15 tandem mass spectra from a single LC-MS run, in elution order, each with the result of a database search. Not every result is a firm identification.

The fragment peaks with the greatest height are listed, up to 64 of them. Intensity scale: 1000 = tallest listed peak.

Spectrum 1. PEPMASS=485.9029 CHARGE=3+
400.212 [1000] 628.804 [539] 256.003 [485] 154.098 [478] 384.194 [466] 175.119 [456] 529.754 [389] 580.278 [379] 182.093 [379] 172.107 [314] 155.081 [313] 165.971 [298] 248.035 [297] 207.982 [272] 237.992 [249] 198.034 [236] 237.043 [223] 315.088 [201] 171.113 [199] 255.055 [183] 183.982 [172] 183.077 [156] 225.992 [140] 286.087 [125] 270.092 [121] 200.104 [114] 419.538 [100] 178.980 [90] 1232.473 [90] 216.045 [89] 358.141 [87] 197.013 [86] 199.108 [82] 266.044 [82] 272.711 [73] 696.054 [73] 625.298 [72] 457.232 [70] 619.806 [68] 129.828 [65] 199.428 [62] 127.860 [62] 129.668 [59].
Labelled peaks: y_1 at 175.119, y_7^2 at 400.212, y_10^2 at 529.754, y_11^2 at 580.278, y_12^2 at 628.804, y_12^3 at 419.538, b_2 at 200.104, b_2-H2O at 182.093, b_2-NH3 at 183.077, a_2 at 172.107
Peptide: QAPTGSDGPQRADR (90%)
Source protein: Uncharacterized protein (CHLRE_06g254600v5, A0A2K3DM91)

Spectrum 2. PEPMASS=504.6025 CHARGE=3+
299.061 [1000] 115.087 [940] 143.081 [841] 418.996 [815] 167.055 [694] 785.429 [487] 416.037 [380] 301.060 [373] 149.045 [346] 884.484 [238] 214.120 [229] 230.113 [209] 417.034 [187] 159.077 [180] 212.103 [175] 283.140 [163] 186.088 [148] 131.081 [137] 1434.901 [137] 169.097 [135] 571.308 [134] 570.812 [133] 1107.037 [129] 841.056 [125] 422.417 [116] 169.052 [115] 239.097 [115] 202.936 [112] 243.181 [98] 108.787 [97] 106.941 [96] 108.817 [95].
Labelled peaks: y_8 at 785.429, y_12^2 at 570.812, b_2 at 143.081, b_3 at 214.120, b_4-H2O at 283.140, a_2 at 115.087, internal AAS-H2O at 212.103, internal AAS at 230.113, y_12^2 M+1 at 571.308
Peptide: AAASAAGQVGGKRPEAA (90%)
Source protein: AAA+ ATPase domain-containing protein (CHLRE_13g568400v5, A0A2K3CZG9)

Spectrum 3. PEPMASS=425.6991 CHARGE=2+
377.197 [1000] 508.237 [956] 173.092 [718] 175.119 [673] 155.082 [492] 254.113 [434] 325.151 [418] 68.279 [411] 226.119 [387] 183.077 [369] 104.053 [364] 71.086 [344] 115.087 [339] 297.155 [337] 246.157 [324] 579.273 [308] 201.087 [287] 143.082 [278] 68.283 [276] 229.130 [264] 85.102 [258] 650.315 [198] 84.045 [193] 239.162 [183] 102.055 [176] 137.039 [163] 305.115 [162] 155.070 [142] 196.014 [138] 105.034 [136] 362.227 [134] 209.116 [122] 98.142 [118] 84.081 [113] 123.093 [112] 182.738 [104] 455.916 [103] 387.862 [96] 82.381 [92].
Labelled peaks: y_1 at 175.119, y_2 at 246.157, y_3 at 377.197, y_4 at 508.237, y_5 at 579.273, y_6 at 650.315, b_2 at 201.087, y_2-NH3 at 229.130, b_2-H2O at 183.077, b_3-H2O at 254.113, b_4-H2O at 325.151, a_1 at 102.055, a_2 at 173.092, internal AA-CO at 115.087, internal AA at 143.082, E-H2O immonium at 84.045, M immonium at 104.053
Peptide: EAAAMMAR (99%)
Source protein: Mitochondrial ribosomal protein L28 (CHLRE_13g579150v5, A0A2K3D077)

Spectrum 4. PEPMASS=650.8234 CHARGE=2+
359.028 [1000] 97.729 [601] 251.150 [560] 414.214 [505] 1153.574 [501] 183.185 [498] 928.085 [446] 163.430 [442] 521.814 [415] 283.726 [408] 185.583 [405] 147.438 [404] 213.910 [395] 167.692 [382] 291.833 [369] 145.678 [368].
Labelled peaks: b_2 at 251.150, b_3 at 414.214
Peptide: LHYVEGGQAGNR (60%)

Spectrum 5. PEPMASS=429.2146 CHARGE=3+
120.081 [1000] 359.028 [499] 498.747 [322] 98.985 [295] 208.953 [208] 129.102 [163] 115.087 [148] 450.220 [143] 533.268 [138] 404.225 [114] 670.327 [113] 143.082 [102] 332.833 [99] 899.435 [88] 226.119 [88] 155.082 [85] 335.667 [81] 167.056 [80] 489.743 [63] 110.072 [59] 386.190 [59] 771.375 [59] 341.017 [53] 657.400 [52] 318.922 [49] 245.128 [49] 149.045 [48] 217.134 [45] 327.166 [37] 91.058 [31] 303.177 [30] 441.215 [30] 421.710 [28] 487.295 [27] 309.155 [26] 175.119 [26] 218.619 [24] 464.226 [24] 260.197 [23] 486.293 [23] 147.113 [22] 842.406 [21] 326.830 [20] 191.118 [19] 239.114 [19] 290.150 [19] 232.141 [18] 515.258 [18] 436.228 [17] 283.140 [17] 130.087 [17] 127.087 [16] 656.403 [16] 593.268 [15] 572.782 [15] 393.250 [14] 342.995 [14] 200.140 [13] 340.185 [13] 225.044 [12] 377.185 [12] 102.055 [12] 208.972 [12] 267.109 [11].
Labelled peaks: y_1 at 175.119, y_2 at 232.141, y_3 at 303.177, y_4 at 404.225, y_5 at 533.268, y_6 at 670.327, y_6^2 at 335.667, y_7 at 771.375, y_7^2 at 386.190, y_8 at 842.406, y_8^2 at 421.710, y_9 at 899.435, y_9^2 at 450.220, y_10^2 at 498.747, y_10^3 at 332.833, b_2 at 143.082, b_3 at 290.150, b_6 at 515.258, b_8^2 at 377.185, y_9-H2O^2 at 441.215, y_10-H2O^2 at 489.743, a_2 at 115.087, internal PG-CO at 127.087, internal PG at 155.082, internal FP-CO at 217.134, internal PGA at 226.119, internal TH at 239.114, internal FP at 245.128, internal HE at 267.109, internal PGAT at 327.166, internal PGATH at 464.226, internal PGATHE at 593.268, E immonium at 102.055, H immonium at 110.072, F immonium at 120.081
Peptide: AAFPGATHETAGR (99%)
Source protein: Uncharacterized protein (CHLRE_17g696550v5, A0A2K3CNM3)

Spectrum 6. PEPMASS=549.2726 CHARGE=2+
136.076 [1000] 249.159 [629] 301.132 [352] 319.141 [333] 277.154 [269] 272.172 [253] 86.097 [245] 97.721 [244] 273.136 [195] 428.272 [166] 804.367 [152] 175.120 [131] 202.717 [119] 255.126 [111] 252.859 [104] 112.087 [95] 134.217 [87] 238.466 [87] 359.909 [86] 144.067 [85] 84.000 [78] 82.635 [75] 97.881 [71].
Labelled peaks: y_1 at 175.120, y_2 at 272.172, y_3 at 428.272, b_2 at 277.154, y_6-NH3 at 804.367, a_2 at 249.159, L/I immonium at 86.097, R-NH3 immonium at 112.087, Y immonium at 136.076
Peptide: YLYDDRPR (95%)
Source protein: Uncharacterized protein (CHLRE_03g145867v5, A0A2K3DVD3)

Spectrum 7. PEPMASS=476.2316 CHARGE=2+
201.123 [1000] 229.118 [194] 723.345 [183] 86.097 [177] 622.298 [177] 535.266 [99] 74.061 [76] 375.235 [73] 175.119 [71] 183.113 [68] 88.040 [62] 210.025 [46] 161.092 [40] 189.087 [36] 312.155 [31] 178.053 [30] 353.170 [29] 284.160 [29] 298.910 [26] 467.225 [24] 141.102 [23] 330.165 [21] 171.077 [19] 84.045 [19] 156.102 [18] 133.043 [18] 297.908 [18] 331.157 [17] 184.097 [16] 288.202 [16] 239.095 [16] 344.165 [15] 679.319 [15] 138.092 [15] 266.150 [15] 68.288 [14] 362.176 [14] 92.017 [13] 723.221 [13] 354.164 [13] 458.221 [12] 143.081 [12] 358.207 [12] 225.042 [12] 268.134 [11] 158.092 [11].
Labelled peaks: y_1 at 175.119, y_2 at 288.202, y_3 at 375.235, y_4 at 535.266, y_4^2 at 268.134, y_5 at 622.298, y_6 at 723.345, y_6^2 at 362.176, b_2 at 229.118, b_3 at 330.165, y_1-NH3 at 158.092, y_3-NH3 at 358.207, y_6-H2O^2 at 353.170, b_3-H2O at 312.155, a_1 at 88.040, a_2 at 201.123, p-H2O^2 at 467.225, internal TS-CO at 161.092, internal TS-H2O at 171.077, internal TS at 189.087, T immonium at 74.061, L/I immonium at 86.097, C(cam) immonium at 133.043
Peptide: DLTSC(+57.02)SLR (99%)
Source protein: Uncharacterized protein (CHLRE_12g521050v5, A0A2K3D424)

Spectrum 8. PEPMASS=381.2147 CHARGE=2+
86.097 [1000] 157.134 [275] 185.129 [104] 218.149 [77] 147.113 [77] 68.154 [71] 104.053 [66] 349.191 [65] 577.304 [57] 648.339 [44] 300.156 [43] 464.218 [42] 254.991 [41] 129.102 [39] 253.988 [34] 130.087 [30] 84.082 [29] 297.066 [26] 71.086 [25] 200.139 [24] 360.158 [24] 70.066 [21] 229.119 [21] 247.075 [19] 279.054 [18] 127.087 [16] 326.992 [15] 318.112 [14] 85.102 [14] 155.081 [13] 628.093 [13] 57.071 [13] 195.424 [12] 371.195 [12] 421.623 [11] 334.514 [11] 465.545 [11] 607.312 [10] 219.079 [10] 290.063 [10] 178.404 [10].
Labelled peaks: y_1 at 147.113, y_2 at 218.149, y_3 at 349.191, y_4 at 464.218, y_5 at 577.304, y_6 at 648.339, b_2 at 185.129, y_1-H2O at 129.102, y_1-NH3 at 130.087, y_2-H2O at 200.139, a_2 at 157.134, internal DM-CO at 219.079, internal LD at 229.119, internal DM at 247.075, internal ALD at 300.156, internal DMA at 318.112, internal LDM at 360.158, K-NH3 immonium at 84.082, L/I immonium at 86.097, M immonium at 104.053
Peptide: LALDMAK (99%)
Source protein: Uncharacterized protein (CHLRE_17g696550v5, A0A2K3CNM3)

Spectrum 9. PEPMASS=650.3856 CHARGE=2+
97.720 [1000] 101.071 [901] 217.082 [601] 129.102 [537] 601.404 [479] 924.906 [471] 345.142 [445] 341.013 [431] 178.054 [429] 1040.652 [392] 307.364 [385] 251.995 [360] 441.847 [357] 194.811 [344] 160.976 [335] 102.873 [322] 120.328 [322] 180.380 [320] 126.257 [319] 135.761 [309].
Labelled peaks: y_6 at 601.404, b_2 at 217.082, b_3 at 345.142, y_1-H2O at 129.102, Q immonium at 101.071
Peptide: SEQAAVLAAAIKK (90%)
Source protein: Uncharacterized protein (CHLRE_13g581600v5, A8HTX7)

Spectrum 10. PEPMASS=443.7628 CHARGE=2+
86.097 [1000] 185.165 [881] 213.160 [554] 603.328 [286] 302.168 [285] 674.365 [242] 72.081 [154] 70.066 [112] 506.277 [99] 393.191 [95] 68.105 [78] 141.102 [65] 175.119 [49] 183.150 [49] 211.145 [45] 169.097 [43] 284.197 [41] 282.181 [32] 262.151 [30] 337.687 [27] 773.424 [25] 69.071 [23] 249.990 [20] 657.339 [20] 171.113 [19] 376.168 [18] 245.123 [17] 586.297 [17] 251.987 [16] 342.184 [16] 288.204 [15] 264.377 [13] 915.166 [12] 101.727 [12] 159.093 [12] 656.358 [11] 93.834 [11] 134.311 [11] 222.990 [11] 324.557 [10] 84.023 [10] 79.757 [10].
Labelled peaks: y_1 at 175.119, y_2 at 262.151, y_3 at 393.191, y_4 at 506.277, y_5 at 603.328, y_5^2 at 302.168, y_6 at 674.365, y_6^2 at 337.687, b_2 at 213.160, b_3 at 284.197, y_2-NH3 at 245.123, y_3-NH3 at 376.168, y_5-NH3 at 586.297, y_6-H2O at 656.358, y_6-NH3 at 657.339, a_2 at 185.165, internal AP-CO at 141.102, internal AP at 169.097, internal VA at 171.113, internal PL-CO at 183.150, internal PL at 211.145, internal APL at 282.181, internal PLM at 342.184, P immonium at 70.066, V immonium at 72.081, L/I immonium at 86.097
Peptide: IVAPLMSR (99%)
Source protein: Mitochondrial ribosomal protein L22 (CHLRE_05g242950v5, A0A2K3DSG6)

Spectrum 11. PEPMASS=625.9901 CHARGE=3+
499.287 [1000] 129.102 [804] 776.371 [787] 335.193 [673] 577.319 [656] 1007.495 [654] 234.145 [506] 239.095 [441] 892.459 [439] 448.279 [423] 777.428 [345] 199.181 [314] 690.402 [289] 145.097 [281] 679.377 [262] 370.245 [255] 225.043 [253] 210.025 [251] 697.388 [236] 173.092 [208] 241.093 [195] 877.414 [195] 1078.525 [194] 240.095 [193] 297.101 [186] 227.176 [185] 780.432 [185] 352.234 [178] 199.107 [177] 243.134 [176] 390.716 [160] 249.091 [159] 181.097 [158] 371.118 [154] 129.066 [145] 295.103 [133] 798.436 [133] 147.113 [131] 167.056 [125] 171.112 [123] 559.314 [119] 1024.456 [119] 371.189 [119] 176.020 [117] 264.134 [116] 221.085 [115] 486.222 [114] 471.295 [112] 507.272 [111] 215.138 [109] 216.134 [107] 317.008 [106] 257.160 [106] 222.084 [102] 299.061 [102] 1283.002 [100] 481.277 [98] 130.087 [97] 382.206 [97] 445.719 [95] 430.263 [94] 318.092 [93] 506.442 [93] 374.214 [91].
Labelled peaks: y_1 at 147.113, y_2 at 234.145, y_3 at 335.193, y_4 at 448.279, y_5 at 577.319, y_6 at 690.402, y_7 at 777.428, y_8 at 892.459, y_9 at 1007.495, y_10 at 1078.525, b_2 at 129.066, b_3 at 257.160, b_4 at 370.245, b_5 at 499.287, b_7 at 697.388, b_8 at 798.436, y_1-H2O at 129.102, y_1-NH3 at 130.087, y_2-H2O at 216.134, y_4-H2O at 430.263, y_5-H2O at 559.314, b_4-H2O at 352.234, b_5-H2O at 481.277, b_7-H2O at 679.377, b_8-H2O at 780.432, b_8-H2O^2 at 390.716, a_5 at 471.295, internal TA-CO at 145.097, internal PT-CO at 171.112, internal TA at 173.092, internal PT-H2O at 181.097, internal PT at 199.107, internal LT at 215.138, internal LE at 243.134, internal DDS at 318.092, internal PTTAD at 486.222
Peptide: GAKLEPTTADDSLELTSK (99%)
Source protein: Uncharacterized protein (CHLRE_13g581600v5, A8HTX7)

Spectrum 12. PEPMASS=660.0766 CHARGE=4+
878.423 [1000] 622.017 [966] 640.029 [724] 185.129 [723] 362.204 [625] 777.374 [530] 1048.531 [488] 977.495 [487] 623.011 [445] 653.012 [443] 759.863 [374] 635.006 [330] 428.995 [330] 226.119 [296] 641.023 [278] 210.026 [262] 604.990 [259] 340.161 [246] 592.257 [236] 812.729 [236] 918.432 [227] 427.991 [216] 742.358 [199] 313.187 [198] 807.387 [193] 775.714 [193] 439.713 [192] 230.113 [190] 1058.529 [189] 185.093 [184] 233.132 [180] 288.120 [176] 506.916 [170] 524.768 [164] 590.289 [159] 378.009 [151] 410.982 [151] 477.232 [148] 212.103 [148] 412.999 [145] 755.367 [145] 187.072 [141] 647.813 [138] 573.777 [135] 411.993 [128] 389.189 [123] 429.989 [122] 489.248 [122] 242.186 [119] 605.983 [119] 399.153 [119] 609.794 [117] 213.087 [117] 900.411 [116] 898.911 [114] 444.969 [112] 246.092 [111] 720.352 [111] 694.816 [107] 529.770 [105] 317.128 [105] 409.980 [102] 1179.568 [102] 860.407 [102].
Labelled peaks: y_4 at 362.204, y_5 at 477.232, y_6 at 592.257, y_7 at 720.352, y_8 at 777.374, y_8^2 at 389.189, y_9 at 878.423, y_9^2 at 439.713, y_10 at 977.495, y_10^2 at 489.248, y_11 at 1048.531, y_11^2 at 524.768, y_12 at 1179.568, y_12^2 at 590.289, y_15^2 at 759.863, y_15^3 at 506.916, y_17^2 at 898.911, y_22^3 at 775.714, b_2 at 185.129, b_3 at 313.187, y_5-H2O^2 at 230.113, y_6-NH3^2 at 288.120, y_9-H2O at 860.407, internal GE at 187.072, internal PQ at 226.119, internal LK at 242.186, internal NM at 246.092, internal NMA at 317.128, internal PQN at 340.161
Peptide: ALQTGELKDYPQNMAVTGKDDAGSK (99%)
Source protein: Uncharacterized protein (CHLRE_03g193550v5, A8IWI1)

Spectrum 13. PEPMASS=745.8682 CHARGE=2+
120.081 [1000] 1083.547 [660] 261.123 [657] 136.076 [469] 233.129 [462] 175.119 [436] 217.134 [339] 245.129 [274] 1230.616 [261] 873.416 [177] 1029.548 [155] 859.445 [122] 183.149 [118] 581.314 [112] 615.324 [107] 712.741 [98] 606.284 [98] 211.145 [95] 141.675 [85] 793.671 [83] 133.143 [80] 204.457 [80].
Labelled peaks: y_1 at 175.119, y_6 at 873.416, y_8 at 1083.547, y_9 at 1230.616, b_2 at 261.123, a_2 at 233.129, internal PI-CO at 183.149, internal PI at 211.145, internal PF-CO at 217.134, internal PF at 245.129, F immonium at 120.081, Y immonium at 136.076
Peptide: YPFPIEYYKDR (99%)
Source protein: Large ribosomal subunit protein uL4m (CHLRE_12g520400v5, A0A2K3D422)

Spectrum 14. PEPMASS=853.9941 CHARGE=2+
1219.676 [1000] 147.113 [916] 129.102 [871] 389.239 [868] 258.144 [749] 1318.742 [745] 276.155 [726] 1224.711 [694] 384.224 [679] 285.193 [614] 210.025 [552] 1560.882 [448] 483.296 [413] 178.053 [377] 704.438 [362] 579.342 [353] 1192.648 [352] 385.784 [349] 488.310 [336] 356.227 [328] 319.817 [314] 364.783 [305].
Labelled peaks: y_1 at 147.113, y_2 at 276.155, y_3 at 389.239, y_4 at 488.310, y_11 at 1224.711, b_5 at 384.224, b_6 at 483.296, b_13 at 1219.676, b_14 at 1318.742, b_16 at 1560.882, y_2-H2O at 258.144, a_2 at 129.102, a_5 at 356.227
Peptide: GVGVAVPRPSVAEVLEK (90%)
Source protein: Small ribosomal subunit protein bS18c (CHLRE_09g388282v5, A0A2K3DDW6)

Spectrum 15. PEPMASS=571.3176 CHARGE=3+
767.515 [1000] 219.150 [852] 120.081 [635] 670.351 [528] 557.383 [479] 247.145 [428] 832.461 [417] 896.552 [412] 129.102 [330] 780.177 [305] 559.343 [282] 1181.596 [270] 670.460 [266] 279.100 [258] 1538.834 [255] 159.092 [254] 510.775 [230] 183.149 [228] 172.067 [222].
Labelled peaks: y_5 at 559.343, y_7 at 832.461, b_6 at 670.351, y_1-H2O at 129.102, W immonium at 159.092
Peptide: ANDKIQLPSWVDVVK (60%)

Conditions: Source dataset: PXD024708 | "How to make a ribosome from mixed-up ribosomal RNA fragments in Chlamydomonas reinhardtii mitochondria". Sample source (organism): Chlamydomonas reinhardtii. The digesting enzyme was trypsin. Acquired on Q Exactive.